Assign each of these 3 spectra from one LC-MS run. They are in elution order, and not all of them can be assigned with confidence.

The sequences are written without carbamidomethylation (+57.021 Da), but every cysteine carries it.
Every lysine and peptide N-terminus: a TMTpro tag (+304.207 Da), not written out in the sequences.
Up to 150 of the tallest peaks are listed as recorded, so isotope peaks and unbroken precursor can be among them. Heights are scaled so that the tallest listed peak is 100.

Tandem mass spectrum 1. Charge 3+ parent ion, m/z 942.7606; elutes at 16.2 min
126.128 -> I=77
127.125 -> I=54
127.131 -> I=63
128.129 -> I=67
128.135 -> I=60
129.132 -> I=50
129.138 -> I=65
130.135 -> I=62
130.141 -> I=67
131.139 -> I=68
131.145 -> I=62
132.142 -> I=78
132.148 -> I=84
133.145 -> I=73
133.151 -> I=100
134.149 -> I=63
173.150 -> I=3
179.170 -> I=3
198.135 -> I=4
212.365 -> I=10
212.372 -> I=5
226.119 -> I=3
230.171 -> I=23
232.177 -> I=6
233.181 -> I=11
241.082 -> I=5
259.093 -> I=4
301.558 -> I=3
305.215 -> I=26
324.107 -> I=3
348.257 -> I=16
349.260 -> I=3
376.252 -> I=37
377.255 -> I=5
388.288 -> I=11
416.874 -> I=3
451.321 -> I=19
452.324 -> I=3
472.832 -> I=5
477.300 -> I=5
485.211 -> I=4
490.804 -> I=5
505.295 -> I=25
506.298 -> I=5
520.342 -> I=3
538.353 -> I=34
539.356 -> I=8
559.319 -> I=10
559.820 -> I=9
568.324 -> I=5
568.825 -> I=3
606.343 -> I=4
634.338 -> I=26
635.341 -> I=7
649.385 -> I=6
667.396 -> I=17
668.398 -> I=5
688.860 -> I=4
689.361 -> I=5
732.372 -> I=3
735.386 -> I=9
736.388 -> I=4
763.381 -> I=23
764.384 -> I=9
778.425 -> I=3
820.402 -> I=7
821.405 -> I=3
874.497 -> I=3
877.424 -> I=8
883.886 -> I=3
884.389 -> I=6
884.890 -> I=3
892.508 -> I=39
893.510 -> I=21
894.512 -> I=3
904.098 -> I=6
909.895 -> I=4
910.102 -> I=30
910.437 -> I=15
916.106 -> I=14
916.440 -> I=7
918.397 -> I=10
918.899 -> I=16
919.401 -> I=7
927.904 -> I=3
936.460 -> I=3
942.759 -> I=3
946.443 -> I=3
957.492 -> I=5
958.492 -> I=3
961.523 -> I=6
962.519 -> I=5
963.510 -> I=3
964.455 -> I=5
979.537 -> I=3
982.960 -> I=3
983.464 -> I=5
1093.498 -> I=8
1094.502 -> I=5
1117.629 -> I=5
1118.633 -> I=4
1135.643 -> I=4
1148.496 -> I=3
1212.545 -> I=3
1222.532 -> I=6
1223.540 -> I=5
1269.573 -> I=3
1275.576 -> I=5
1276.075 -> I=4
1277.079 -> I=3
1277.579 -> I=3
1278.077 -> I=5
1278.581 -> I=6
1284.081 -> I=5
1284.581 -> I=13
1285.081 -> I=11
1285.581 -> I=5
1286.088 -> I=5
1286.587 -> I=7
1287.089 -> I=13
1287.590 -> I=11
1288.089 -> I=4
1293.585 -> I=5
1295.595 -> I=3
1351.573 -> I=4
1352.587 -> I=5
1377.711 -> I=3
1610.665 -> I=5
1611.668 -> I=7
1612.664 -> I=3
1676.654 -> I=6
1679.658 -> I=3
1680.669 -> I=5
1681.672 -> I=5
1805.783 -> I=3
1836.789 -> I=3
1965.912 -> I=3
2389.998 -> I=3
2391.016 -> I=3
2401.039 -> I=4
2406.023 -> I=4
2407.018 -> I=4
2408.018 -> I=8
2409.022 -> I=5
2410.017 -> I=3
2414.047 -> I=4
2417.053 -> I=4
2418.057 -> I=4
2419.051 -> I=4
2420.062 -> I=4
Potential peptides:
1. AEEEGGSEEEGSDRS[Phospho]PQESK picked at isotope +1, 98%
Bonds covered: 16 of 19
Source protein: Neurofilament medium polypeptide (Nefm, P08553)
Residues: 709-728
Assignments: reporter at 126.128 | reporter at 127.125 | reporter at 127.131 | reporter at 128.129 | reporter at 128.135 | reporter at 129.132 | reporter at 129.138 | reporter at 130.135 | reporter at 130.141 | reporter at 131.139 | reporter at 131.145 | reporter at 132.142 | reporter at 132.148 | reporter at 133.145 | reporter at 133.151 | reporter at 134.149 | internal-PQ at 226.119 | internal-EE-H2O at 241.082 | internal-EE at 259.093 | tag ion at 305.215 | internal-RS[Phospho] at 324.107 | a1 at 348.257 | a1 13C at 349.260 | b1 at 376.252 | b1 13C at 377.255 | y1 at 451.321 | y1 13C at 452.324 | a2 at 477.300 | b2 at 505.295 | b2 13C at 506.298 | y2-H2O at 520.342 | y2 at 538.353 | y2 13C at 539.356 | y7-H3PO4++ at 559.319 | y7-H3PO4++ 13C at 559.820 | a3 at 606.343 | b3 at 634.338 | b3 13C at 635.341 | y3-H2O at 649.385 | y3 at 667.396 | y3 13C at 668.398 | y10-H3PO4++ at 688.860 | y10-H3PO4++ 13C at 689.361 | a4 at 735.386 | a4 13C at 736.388 | b4 at 763.381 | b4 13C at 764.384 | y4-NH3 at 778.425 | b5 at 820.402 | b5 13C at 821.405 | y5-H2O at 874.497 | b6 at 877.424 | b14++ at 883.886 | b14++ 13C at 884.389 | b14++ 13C2 at 884.890 | y5 at 892.508 | y5 13C at 893.510 | y5 13C2 at 894.512 | b15-H3PO4++ at 918.397 | b15-H3PO4++ 13C at 918.899 | b15-H3PO4++ 13C2 at 919.401 | a7 at 936.460 | b7-H2O at 946.443 | y6-H3PO4 at 961.523 | y6-H3PO4 13C at 962.519 | b7 at 964.455 | y16-H3PO4++ at 982.960 | y16-H3PO4++ 13C at 983.464 | b8 at 1093.498 | b8 13C at 1094.502 | y7-H3PO4 at 1117.629 | y7-H3PO4 13C at 1118.633 | b9 at 1222.532 | b9 13C at 1223.540 | b10 at 1351.573 | b10 13C at 1352.587 | b13 at 1610.665 | b13 13C at 1611.668 | b13 13C2 at 1612.664

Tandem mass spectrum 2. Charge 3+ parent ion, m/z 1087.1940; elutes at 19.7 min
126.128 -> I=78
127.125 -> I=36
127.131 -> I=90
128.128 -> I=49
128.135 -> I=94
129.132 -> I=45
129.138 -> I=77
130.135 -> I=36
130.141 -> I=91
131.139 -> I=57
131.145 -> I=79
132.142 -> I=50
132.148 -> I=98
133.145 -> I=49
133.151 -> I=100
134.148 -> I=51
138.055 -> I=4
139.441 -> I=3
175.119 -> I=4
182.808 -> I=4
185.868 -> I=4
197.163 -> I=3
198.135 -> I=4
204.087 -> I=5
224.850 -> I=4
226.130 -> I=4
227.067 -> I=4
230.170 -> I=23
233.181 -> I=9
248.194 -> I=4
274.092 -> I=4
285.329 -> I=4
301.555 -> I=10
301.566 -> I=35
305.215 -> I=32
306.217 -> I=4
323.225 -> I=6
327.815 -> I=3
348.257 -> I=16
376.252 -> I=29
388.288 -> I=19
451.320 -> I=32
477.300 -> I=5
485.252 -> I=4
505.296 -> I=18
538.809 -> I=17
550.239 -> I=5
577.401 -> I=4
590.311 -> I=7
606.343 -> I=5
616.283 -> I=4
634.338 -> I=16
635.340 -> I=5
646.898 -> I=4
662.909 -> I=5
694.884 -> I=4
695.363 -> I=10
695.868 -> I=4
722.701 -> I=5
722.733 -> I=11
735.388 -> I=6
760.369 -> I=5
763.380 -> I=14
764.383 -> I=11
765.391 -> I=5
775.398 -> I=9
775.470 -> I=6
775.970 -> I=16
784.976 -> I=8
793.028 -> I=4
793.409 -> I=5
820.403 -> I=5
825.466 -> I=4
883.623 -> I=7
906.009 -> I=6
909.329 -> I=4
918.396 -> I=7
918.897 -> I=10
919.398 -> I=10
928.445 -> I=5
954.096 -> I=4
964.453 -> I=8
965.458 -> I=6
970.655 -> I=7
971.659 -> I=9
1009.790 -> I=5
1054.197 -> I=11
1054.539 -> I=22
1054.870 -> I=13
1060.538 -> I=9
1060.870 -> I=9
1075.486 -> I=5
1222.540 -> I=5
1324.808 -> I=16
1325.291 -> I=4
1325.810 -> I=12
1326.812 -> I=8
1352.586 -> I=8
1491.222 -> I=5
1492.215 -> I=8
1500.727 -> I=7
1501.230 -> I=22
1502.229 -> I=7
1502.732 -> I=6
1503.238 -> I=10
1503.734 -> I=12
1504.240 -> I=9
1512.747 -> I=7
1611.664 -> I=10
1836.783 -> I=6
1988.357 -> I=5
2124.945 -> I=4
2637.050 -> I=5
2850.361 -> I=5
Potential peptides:
1. AEEEGGSEEEGSDRS[Phospho]PQESKK picked at isotope +2, 99%
Bonds covered: 11 of 20
Source protein: Neurofilament medium polypeptide (Nefm, P08553)
Residues: 709-729
Assignments: reporter at 126.128 | reporter at 127.125 | reporter at 127.131 | reporter at 128.128 | reporter at 128.135 | reporter at 129.132 | reporter at 129.138 | reporter at 130.135 | reporter at 130.141 | reporter at 131.139 | reporter at 131.145 | reporter at 132.142 | reporter at 132.148 | reporter at 133.145 | reporter at 133.151 | reporter at 134.148 | tag ion at 305.215 | tag ion 13C at 306.217 | a1 at 348.257 | b1 at 376.252 | y1 at 451.320 | a2 at 477.300 | b2 at 505.296 | a3 at 606.343 | b3 at 634.338 | b3 13C at 635.340 | y6++ at 662.909 | a4 at 735.388 | b4 at 763.380 | b4 13C at 764.383 | b4 13C2 at 765.391 | y8-H3PO4++ at 775.470 | y8-H3PO4++ 13C at 775.970 | b5 at 820.403 | y2 at 883.623 | b15-H3PO4++ at 918.396 | b15-H3PO4++ 13C at 918.897 | b15-H3PO4++ 13C2 at 919.398 | b7 at 964.453 | b7 13C at 965.458 | y3 at 970.655 | y3 13C at 971.659 | b8-H2O at 1075.486 | b9 at 1222.540 | y6 at 1324.808 | y6 13C at 1325.810 | y6 13C2 at 1326.812

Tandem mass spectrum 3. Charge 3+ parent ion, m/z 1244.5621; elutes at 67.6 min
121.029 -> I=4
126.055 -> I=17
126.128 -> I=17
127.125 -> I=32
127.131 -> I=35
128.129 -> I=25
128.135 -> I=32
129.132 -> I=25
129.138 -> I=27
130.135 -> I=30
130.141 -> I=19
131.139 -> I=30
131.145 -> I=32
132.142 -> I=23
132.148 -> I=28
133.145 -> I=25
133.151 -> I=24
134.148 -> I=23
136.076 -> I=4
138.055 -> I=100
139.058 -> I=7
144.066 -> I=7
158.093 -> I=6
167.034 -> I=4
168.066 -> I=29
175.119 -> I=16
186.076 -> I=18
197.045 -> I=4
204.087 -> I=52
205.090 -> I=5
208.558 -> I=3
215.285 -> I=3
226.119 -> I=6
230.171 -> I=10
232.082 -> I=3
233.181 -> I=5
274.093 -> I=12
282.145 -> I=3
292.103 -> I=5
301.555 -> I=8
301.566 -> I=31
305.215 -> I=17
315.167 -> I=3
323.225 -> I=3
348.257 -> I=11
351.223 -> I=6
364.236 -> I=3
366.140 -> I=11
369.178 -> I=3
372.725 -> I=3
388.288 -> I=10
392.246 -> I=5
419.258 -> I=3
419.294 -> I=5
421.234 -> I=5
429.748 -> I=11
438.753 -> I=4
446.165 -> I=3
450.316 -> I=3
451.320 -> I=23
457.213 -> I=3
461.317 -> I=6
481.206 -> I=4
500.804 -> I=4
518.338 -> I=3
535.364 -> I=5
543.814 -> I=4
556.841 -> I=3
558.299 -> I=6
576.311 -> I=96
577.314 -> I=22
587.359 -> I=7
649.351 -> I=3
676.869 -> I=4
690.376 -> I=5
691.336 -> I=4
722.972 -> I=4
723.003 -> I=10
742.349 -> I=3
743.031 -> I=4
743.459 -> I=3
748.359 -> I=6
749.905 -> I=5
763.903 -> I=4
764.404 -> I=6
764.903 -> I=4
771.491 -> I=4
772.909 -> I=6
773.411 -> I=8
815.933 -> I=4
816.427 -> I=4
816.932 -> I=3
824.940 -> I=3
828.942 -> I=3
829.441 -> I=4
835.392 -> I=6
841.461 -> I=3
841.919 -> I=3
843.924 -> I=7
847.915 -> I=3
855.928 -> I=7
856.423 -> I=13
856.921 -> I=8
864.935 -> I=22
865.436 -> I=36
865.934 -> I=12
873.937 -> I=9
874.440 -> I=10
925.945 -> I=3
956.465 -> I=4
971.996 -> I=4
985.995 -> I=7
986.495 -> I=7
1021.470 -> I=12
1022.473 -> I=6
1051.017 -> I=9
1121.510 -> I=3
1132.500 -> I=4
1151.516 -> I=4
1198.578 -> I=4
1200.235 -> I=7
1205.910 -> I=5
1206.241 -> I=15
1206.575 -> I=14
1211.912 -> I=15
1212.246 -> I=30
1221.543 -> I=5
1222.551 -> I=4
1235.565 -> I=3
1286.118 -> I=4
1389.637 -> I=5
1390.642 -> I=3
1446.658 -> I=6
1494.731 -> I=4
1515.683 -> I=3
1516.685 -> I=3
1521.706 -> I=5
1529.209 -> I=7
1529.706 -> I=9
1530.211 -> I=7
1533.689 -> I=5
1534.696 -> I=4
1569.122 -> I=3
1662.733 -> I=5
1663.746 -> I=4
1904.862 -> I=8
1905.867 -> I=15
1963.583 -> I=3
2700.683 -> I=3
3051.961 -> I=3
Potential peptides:
1. RGS[Phospho]RDVAGPQSESDLEESGPAAEWSGDGSGSLR picked at isotope +1, 80%
2. RGSRDVAGPQSES[Phospho]DLEESGPAAEWSGDGSGSLR picked at isotope +1, 5%
Source protein: Kinesin light chain 2 (Klc2, O88448)
Residues: 503-535
Assignments for the leading candidate: reporter at 126.128 | reporter at 127.125 | reporter at 127.131 | reporter at 128.129 | reporter at 128.135 | reporter at 129.132 | reporter at 129.138 | reporter at 130.135 | reporter at 130.141 | reporter at 131.139 | reporter at 131.145 | reporter at 132.142 | reporter at 132.148 | reporter at 133.145 | reporter at 133.151 | reporter at 134.148 | y1-NH3 at 158.093 | y1 at 175.119 | internal-AGP at 226.119 | tag ion at 305.215 | internal-PAAE at 369.178 | b5-H3PO4++ at 429.748 | internal-WSGD at 446.165 | b1 at 461.317 | b2 at 518.338 | y6-H2O at 558.299 | y6 at 576.311 | y6 13C at 577.314 | b3-H3PO4 at 587.359 | y7 at 691.336 | b4-H3PO4 at 743.459 | y8 at 748.359 | b12-H3PO4++ at 763.903 | b12-H3PO4++ 13C at 764.404 | b12-H3PO4++ 13C2 at 764.903 | y9 at 835.392 | b14-H3PO4++ at 864.935 | b14-H3PO4++ 13C at 865.436 | b14-H3PO4++ 13C2 at 865.934 | b5 at 956.465 | b16-H3PO4++ at 985.995 | b16-H3PO4++ 13C at 986.495 | y10 at 1021.470 | y10 13C at 1022.473 | y11-H2O at 1132.500 | y12 at 1221.543 | y12 13C at 1222.551 | y14 at 1389.637 | y14 13C at 1390.642 | y15 at 1446.658 | y16-H2O at 1515.683 | y16-H2O 13C at 1516.685 | b27-H3PO4++ at 1529.209 | b27-H3PO4++ 13C at 1529.706 | b27-H3PO4++ 13C2 at 1530.211 | y16 at 1533.689 | y16 13C at 1534.696 | y17 at 1662.733 | y17 13C at 1663.746 | y19 at 1904.862 | y19 13C at 1905.867

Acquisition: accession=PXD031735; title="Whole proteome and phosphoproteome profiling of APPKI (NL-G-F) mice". Derived from Mus musculus. Brain proteome and phosphoproteome of APP knock-in (NL-G-F) mice were profiled with TMT labelling and compared with wild type controls to understand molecular changes in amyloid pathology. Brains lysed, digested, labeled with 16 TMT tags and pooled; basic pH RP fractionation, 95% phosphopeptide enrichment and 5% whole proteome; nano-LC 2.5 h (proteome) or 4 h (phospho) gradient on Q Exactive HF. Recorded for this sample: material: brain. Digestion protease: trypsin. Fragmentation by HCD; spectra measured on Q Exactive HF.